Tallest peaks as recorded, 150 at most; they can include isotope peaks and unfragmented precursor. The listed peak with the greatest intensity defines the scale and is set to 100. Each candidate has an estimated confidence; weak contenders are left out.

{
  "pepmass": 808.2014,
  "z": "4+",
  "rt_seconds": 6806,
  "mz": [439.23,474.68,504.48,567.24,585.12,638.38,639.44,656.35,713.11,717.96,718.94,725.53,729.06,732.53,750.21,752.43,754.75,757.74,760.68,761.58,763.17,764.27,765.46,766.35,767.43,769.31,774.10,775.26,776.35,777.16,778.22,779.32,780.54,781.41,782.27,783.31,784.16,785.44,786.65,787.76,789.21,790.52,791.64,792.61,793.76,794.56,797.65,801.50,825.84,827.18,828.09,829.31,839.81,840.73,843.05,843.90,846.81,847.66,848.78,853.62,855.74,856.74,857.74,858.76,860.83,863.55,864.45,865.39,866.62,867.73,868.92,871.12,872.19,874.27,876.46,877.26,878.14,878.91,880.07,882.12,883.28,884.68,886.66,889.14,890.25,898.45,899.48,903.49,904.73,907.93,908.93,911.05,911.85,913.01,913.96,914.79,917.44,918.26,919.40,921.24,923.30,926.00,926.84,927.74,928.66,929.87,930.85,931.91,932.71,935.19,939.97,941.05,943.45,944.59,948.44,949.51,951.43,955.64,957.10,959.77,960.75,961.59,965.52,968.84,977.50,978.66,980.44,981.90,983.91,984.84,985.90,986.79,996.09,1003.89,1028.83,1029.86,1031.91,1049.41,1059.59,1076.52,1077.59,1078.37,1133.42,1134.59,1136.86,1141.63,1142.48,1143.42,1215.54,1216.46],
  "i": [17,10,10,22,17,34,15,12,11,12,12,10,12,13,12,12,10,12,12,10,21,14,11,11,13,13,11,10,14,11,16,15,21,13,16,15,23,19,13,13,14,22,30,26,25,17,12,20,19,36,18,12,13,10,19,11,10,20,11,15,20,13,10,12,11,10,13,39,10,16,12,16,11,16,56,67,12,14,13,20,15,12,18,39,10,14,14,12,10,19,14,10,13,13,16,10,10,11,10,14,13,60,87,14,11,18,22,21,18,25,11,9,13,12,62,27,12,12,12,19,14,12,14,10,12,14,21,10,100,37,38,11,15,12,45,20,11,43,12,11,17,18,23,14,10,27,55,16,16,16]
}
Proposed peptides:
#1 IVIRPLPGLPVIRDLVVDMGQFYAQYEK | 0.99
Modifications: none
Molecular formula: C151H241N37O39S
Calculated mass: 3228.7733 Da
Bonds covered: 13 of 27
Neutral mass: 3228.776 Da
Interpreted peaks: 983.91 b18(2+); 948.44 y7; 926.00 b17(2+); 876.46 b16(2+); 1028.83 b27(3+); 1049.41 b19(2+); 985.90 b26(3+); 827.18 b15(2+); 638.38 y5; 949.51 y7 13C; 1133.42 y9; 567.24 y4; 801.50 y6; 439.23 y3; 639.44 y5 13C; 1134.59 y9 13C; 1076.52 y8

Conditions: enzyme=trypsin. Tandem mass spectra were obtained on LTQ Orbitrap Elite by means of CID fragmentation. Expect fragment mass errors of up to 0.5 m/z.